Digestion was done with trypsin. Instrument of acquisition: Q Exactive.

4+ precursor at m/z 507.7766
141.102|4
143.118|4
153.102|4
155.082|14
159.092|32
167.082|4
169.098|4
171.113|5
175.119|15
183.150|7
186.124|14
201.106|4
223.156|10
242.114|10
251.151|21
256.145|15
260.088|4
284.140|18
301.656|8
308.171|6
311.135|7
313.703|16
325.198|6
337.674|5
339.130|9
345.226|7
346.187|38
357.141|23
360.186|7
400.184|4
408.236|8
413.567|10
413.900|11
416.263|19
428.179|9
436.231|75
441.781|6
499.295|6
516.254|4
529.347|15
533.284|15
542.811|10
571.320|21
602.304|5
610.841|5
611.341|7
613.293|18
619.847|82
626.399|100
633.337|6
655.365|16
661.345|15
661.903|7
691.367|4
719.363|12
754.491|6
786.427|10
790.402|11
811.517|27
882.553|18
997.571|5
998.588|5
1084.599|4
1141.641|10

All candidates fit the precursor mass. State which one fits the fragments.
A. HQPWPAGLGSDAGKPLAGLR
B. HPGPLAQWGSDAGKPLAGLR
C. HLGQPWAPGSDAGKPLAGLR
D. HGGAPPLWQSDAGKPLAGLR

C: HLGQPWAPGSDAGKPLAGLR. Matched b and y fragment ions: 17 for A, 17 for B, 26 for C and 15 for D.

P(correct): 99%
Ions assigned:
141.102 AP-CO internal
143.118 LG-CO internal
155.082 PG internal
159.092 imm W
169.098 AP internal
171.113 LG internal
175.119 y1
186.124 GK internal
223.156 a2
242.114 PGS internal
251.151 b2
256.145 PW-CO internal
260.088 GSD internal
284.140 PW internal
308.171 b3
313.703 y6++
345.226 y3
357.141 PGSD internal
360.186 b6++
408.236 a4
413.567 y13+++
413.900 y13+++ M+1
416.263 y4
428.179 PGSDA internal
436.231 b4
441.781 y9++
499.295 y10++
516.254 b10++
529.347 y5
533.284 b5
542.811 y11++
571.320 y12++
610.841 y13-H2O++
611.341 y13-H2O++ M+1
619.847 y13++
626.399 y6
655.365 y14++
691.367 a6
719.363 b6
754.491 y7
790.402 b7
811.517 y8
882.553 y9
997.571 y10
1141.641 y12